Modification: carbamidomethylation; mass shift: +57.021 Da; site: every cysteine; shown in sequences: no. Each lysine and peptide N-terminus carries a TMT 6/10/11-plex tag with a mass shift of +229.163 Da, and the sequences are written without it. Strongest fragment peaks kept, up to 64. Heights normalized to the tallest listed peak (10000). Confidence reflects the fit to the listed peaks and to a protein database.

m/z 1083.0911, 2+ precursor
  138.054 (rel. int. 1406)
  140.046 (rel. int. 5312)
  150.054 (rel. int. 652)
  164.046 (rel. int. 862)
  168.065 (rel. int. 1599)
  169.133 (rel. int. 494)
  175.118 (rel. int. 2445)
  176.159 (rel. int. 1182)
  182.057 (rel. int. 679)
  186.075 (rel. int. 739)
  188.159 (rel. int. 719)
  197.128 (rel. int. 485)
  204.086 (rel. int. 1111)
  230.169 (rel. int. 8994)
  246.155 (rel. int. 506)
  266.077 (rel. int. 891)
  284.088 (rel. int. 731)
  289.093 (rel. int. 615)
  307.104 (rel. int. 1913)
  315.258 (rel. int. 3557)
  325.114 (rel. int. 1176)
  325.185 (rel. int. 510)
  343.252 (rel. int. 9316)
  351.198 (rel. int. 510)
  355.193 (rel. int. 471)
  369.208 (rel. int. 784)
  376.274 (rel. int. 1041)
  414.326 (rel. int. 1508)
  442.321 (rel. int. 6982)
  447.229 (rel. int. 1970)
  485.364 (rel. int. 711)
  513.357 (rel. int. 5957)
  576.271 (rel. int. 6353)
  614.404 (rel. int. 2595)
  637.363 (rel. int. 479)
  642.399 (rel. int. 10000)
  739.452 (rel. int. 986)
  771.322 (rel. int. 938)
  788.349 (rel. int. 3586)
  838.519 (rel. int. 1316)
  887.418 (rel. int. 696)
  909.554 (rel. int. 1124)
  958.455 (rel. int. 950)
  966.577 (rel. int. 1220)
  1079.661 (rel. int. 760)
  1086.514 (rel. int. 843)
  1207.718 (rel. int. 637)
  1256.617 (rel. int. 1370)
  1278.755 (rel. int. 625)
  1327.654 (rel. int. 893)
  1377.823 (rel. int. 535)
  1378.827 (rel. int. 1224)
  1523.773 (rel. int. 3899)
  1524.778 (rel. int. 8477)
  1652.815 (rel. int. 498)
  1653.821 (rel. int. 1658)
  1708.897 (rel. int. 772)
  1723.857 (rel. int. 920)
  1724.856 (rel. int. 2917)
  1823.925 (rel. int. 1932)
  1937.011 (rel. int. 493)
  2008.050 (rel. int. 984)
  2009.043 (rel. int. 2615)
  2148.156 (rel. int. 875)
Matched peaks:
- 175.118: y1 +R
- 246.155: y2 +A
- 447.229: y4 +SN
- 576.271: y5 +E
- 788.349: y7 +PD
- 887.418: y8 +V
- 958.455: y9 +A
- 1086.514: y10 +Q
- 1256.617: y12 +GI
- 1327.654: y13 +A
- 1523.773: y15 +PV
- 1652.815: y16 +E
- 1723.857: y17 +A
- 343.252: b1 +L
- 442.321: b2 +V
- 513.357: b3 +A
- 642.399: b4 +E
- 739.452: b5 +P
- 838.519: b6 +V
- 909.554: b7 +A
- 966.577: b8 +G
- 1079.661: b9 +I
- 1207.718: b10 +Q
- 1278.755: b11 +A
- 1377.823: b12 +V
- 771.322: y7-NH3
- 315.258: a1
- 414.326: a2
- 485.364: a3
- 614.404: a4
- 169.133: int(PV-CO)
- 197.128: int(PV)
- 325.185: int(PVAG)
- 230.169: intact tag
Putative peptide: LVAEPVAGIQAVPDESNAR, probability 0.99
Molecular formula: C91[13C]4H158N25[15N]O31
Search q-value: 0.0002
From protein: UBC core domain-containing protein (NEMVEDRAFT_v1g137658, A7S6Q0)
Observed mass: 2164.168 Da
Residues whose order the peaks leave open: P13-D14, S16-N17

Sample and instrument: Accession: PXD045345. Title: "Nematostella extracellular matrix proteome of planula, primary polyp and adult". The sample derives from Nematostella vectensis. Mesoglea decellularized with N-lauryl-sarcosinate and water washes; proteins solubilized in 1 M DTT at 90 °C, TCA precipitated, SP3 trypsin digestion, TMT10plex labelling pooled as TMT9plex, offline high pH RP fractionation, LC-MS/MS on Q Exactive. Sample details: material: decellularized mesoglea (extracellular matrix). Cleavage enzyme: trypsin. Data acquired on Q Exactive.